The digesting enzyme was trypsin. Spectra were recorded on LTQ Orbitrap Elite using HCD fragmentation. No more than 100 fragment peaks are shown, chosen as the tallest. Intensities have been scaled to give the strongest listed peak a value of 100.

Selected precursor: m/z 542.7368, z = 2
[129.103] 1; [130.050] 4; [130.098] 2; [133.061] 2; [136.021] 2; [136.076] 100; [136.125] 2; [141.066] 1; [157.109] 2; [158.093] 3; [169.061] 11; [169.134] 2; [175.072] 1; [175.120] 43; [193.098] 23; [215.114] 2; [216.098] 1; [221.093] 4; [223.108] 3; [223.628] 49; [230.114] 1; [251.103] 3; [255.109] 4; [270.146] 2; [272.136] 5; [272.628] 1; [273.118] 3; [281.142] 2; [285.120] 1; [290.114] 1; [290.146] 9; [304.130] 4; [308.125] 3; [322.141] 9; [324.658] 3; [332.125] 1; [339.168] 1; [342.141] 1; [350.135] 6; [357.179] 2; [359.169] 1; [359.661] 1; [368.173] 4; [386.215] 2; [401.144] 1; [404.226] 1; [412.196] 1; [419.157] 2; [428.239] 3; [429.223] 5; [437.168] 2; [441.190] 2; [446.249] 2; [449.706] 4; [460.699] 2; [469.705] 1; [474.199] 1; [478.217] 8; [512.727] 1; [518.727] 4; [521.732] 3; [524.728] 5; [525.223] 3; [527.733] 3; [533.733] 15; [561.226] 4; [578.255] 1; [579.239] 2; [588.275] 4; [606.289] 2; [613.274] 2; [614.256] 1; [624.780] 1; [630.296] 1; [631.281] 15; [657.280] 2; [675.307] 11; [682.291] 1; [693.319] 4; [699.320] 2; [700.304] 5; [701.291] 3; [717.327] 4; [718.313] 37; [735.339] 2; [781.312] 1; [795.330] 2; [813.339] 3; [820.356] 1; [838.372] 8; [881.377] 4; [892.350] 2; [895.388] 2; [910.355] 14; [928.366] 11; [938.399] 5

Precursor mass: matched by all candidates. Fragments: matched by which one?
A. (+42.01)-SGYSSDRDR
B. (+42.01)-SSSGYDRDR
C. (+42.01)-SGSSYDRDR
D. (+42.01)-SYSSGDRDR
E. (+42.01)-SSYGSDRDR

A, peptide (+42.01)-SGYSSDRDR.

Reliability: confident
Peak annotations: 175.120: y1 | 290.146: y2 | 446.249: y3 | 281.142: y4++ | 324.658: y5++ | 735.339: y6 | 368.173: y6++ | 449.706: y7++ | 478.217: y8++ | 130.050: b1 | 350.135: b3 | 437.168: b4 | 795.330: b7 | 910.355: b8 | 157.109: y1-H2O | 158.093: y1-NH3 | 272.136: y2-H2O | 273.118: y2-NH3 | 428.239: y3-H2O | 429.223: y3-NH3 | 272.628: y4-NH3++ | 630.296: y5-H2O | 631.281: y5-NH3 | 717.327: y6-H2O | 718.313: y6-NH3 | 359.169: y6-H2O++ | 359.661: y6-NH3++ | 881.377: y7-NH3 | 441.190: y7-NH3++ | 938.399: y8-NH3 | 469.705: y8-NH3++ | 169.061: b2-H2O | 332.125: b3-H2O | 419.157: b4-H2O | 892.350: b8-H2O | 322.141: a3 | 533.733: p-H2O++ | 175.072: internal-SS | 193.098: internal-GY-CO | 221.093: internal-GY | 223.108: internal-YS-CO | 251.103: internal-YS | 290.114: internal-GYS-H2O | 308.125: internal-GYS | 474.199: internal-SDRD | 136.076: Y immonium